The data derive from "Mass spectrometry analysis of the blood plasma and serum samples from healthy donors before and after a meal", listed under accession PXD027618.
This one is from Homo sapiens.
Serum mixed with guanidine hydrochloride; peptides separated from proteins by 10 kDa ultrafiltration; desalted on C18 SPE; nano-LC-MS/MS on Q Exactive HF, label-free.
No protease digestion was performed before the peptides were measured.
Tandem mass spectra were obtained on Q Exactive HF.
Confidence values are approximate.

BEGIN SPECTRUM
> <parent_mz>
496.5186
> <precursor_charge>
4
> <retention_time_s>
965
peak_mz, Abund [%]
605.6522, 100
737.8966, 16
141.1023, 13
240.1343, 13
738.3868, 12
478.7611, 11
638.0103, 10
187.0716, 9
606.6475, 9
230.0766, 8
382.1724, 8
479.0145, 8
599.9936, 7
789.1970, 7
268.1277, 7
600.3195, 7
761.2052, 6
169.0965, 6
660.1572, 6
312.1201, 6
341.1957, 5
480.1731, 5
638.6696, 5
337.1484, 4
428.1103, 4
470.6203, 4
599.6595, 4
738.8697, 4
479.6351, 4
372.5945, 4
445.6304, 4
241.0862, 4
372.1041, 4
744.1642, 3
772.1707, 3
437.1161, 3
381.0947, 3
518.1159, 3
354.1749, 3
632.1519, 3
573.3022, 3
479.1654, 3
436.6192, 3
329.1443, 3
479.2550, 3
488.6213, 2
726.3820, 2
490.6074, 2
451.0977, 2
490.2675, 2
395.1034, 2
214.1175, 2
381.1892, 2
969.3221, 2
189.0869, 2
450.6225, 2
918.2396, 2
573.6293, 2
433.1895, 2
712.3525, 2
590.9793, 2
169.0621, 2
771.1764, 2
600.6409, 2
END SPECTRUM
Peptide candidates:
#1 APPSRPPPPRATASPRPSSG (confidence 90%)
Calculated mass: 1982.0446 Da
Mass error: +0.3 ppm
Intensity explained: 49%
From protein: Bridging integrator 2 (BIN2, Q9UBW5)
Residues: 412-431
Species: Homo sapiens
Residues whose order the peaks leave open: S4-R5, P6-S14, P15-G20
Marked peaks:
m/z 600.3195: y6
m/z 737.8966: y15²⁺
m/z 573.3022: y17³⁺
m/z 605.6522: y18³⁺
m/z 638.0103: y19³⁺
m/z 478.7611: y19⁴⁺
m/z 169.0965: b2
m/z 329.1443: y4-H2O
m/z 141.1023: a2
m/z 341.1957: internal PSR
m/z 479.0145: y19⁴⁺ M+1
m/z 573.6293: y17³⁺ M+1
m/z 738.3868: y15²⁺ M+1